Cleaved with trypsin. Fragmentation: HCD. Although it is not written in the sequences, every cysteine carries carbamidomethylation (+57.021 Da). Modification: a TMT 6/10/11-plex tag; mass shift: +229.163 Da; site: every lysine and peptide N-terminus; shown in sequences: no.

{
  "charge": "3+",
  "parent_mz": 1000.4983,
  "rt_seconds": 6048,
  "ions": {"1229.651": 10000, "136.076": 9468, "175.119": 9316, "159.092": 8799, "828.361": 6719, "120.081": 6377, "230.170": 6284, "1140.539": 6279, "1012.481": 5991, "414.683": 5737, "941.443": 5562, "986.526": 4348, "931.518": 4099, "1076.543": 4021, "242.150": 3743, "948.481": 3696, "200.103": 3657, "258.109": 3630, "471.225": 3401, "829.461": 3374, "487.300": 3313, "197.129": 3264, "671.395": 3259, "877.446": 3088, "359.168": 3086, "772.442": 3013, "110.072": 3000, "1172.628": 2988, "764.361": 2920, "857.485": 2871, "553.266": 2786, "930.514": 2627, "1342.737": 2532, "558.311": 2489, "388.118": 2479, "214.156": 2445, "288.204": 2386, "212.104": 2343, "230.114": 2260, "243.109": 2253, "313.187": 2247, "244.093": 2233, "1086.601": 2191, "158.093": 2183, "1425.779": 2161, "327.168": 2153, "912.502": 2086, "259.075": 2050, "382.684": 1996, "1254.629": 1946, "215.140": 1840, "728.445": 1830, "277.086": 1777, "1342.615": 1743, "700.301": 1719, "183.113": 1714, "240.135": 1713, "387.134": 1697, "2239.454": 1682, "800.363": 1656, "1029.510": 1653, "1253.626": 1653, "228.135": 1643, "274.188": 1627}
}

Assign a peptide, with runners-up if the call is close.
1. YCM(+15.99)QLAQIQEM(+15.99)IGSVEEQLAQLR 99%

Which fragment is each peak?
136.076 is Imm-Y, 158.093 is y_1-NH3, 175.119 is y_1, 230.170 is intact tag, 288.204 is y_2, 313.187 is internal-QLA, 487.300 is y_4, 553.266 is b_2, 700.301 is b_3, 728.445 is y_6, 764.361 is b_4-CH4SO, 800.363 is a_4, 828.361 is b_4, 857.485 is y_7, 877.446 is b_5-CH4SO, 941.443 is b_5, 948.481 is b_6-CH4SO, 986.526 is y_8, 1012.481 is b_6, 1076.543 is b_7-CH4SO, 1140.539 is b_7, 1172.628 is y_10, 1229.651 is y_11, 1253.626 is b_8, 1254.629 is b_8 13C, 1342.737 is y_12, 1425.779 is y_13-CH4SO

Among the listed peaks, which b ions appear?
b2, b3, b4, b5, b6, b7 and b8.

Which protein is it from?
Keratin, type I cytoskeletal 14 (KRT14, P02533, Homo sapiens), residues 366 to 388.

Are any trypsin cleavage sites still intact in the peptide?
Zero.

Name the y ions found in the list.
y1, y2, y4, y6, y7, y8, y10, y11 and y12.